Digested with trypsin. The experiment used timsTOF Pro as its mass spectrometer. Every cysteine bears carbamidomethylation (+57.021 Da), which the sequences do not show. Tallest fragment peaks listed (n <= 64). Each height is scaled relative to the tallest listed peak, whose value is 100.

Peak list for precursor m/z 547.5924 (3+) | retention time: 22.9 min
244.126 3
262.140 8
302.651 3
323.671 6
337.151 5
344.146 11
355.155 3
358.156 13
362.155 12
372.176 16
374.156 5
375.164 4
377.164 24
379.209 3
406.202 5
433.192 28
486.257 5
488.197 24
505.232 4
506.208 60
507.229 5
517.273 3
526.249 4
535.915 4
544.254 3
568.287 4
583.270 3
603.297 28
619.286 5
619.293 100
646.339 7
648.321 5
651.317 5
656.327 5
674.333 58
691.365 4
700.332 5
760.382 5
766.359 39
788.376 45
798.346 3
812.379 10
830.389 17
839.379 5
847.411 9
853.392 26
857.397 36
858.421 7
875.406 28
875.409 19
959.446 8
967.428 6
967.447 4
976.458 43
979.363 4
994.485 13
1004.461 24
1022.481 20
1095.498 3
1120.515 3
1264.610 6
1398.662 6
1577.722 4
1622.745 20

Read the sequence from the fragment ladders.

Precursor: m/z 547.5924; charge: 3+; neutral mass: 1639.755 Da.

y series, read from the C-terminus, starting from water plus a proton (19.018):
y2 262.140: +243.122 = maybe D + K, or R + S; order not shown
y3 377.164: +115.024 = D
y4 506.208: +129.044 = E
y5 619.293: +113.085 = L/I
y6 766.359: +147.066 = F
y7 853.392: +87.033 = S
y8 967.428: +114.036 = N
y ion 1095.498: +128.070 = maybe Q, or A + G; order not shown
Last y ion to MH+: 545.26 = an open gap

Here is the b series, read from the N-terminus and starting from a proton (1.007):
b ion 362.155: +361.148 = an open gap
b ion 433.192: +71.037 = A
b ion 603.297: +170.105 = maybe A + V, or G + L/I; order not shown
b ion 674.333: +71.036 = A
b ion 788.376: +114.043 = N
b ion 875.409: +87.033 = S
b ion 1022.481: +147.072 = F
b ion 1264.610: +242.129 = maybe E + L/I, or K + N; order not shown
Mass difference, last b ion to MH+ minus H2O: 358.14 = an open gap

Across the two ladders, b 433.192 to the complement of y 1095.498: 113.08 = L/I
Across the two ladders, b 603.297 to the complement of y 1095.498: 57.03 = G

Together the steps give [361.148]ALGANSFLED[243.122], with each open stretch written as its mass. Read L as L or I.

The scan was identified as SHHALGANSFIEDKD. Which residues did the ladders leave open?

361.148: SHH, 361.150 by calculation
243.122: KD, 243.122 by calculation
Total: 1639.759 Da calculated, 1639.755 Da from the precursor.

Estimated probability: 0.99
Peaks accounted for:
y2-H2O 244.126
y2 262.140
b3-H2O 344.146
b3 362.155
y6-NH3++ 375.164
y3 377.164
internal-HALG 379.209
b4 433.192
internal-IEDK 486.257
y4-H2O 488.197
y4 506.208
b11++ 568.287
b6 603.297
y5 619.293
a7 646.339
b7-H2O 656.327
b7 674.333
y13-NH3++ 700.332
a8 760.382
y6 766.359
b8 788.376
a9 847.411
y7 853.392
b9-H2O 857.397
b9 875.409
y8 967.428
a10 994.485
b10-H2O 1004.461
b10 1022.481
y10 1095.498
b12 1264.610
y13-H2O 1398.662